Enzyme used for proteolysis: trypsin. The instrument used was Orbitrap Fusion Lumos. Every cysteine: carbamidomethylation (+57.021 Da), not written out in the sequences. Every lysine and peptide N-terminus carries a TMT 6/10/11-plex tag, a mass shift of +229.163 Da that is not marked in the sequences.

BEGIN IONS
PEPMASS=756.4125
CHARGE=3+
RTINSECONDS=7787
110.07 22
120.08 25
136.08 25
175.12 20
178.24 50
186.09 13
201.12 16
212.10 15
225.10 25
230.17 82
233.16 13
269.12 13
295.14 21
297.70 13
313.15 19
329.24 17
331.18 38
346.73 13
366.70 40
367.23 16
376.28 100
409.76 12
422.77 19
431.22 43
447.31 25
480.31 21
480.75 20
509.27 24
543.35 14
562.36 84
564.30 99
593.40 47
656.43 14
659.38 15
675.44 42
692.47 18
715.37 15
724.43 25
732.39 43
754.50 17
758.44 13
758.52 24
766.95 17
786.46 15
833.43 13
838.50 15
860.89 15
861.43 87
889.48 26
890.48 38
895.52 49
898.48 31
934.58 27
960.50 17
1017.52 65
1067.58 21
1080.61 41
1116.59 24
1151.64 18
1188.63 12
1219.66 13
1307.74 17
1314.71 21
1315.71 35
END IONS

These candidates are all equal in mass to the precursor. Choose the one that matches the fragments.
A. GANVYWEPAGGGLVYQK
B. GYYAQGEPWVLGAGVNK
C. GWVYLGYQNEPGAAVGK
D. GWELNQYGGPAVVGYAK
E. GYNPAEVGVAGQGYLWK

E fits best.

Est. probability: 99%
Explained peaks: 136.08 is imm(Y), 186.09 is internal GQ, 212.10 is internal NP, 230.17 is whole tag, 376.28 is y1, 562.36 is y2, 564.30 is b3, 675.44 is y3, 715.37 is b5-17, 732.39 is b5, 833.43 is a6, 838.50 is y4, 861.43 is b6, 895.52 is y5, 960.50 is b7, 1017.52 is b8, 1080.61 is y7, 1116.59 is b9, 1151.64 is y8, 1307.74 is y10